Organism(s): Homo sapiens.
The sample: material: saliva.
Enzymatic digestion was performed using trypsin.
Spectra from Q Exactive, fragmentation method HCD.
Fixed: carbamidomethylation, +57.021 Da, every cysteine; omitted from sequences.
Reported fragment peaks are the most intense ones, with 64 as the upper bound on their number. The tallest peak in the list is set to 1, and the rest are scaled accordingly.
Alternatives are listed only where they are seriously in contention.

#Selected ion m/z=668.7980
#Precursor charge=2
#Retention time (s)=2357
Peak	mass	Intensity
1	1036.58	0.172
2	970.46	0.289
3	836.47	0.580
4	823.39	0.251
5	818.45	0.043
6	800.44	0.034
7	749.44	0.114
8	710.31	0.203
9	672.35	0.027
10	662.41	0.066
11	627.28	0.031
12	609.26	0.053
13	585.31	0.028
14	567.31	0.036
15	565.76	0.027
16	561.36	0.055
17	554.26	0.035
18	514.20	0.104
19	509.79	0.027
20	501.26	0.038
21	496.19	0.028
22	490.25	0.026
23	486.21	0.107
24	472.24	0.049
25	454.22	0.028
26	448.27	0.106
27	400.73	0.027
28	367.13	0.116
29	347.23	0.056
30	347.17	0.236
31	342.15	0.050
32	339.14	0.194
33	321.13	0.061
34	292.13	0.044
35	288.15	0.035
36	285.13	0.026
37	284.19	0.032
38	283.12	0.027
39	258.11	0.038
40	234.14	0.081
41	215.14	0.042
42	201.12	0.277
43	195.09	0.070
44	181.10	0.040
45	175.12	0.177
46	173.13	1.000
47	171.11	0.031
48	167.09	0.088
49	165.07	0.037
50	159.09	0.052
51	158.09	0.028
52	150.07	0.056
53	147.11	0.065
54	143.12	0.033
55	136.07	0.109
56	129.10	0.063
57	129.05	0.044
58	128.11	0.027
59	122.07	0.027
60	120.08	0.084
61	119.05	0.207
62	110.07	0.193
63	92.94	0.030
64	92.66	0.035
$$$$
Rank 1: GDGHFITFDGDR 0.99
Modified residues: none
Elemental formula: C58H81N17O20
Theoretical neutral mass: 1335.5844 Da
Explained intensity: 34%
Bond coverage: 7 of 11
Protein: Mucin-5B (MUC5B, Q9HC84)
Organism: Homo sapiens
Observed mass: 1335.581 Da
Peak annotations: 175.12 = y1, 347.17 = y3, 609.26 = y5, 710.31 = y6, 823.39 = y7, 970.46 = y8, 554.26 = y9²⁺, 367.13 = b4, 514.20 = b5, 627.28 = b6, 158.09 = y1-NH3, 496.19 = b5-H2O, 339.14 = a4, 486.21 = a5, 342.15 = internal-GHF, 110.07 = imm. H, 120.08 = imm. F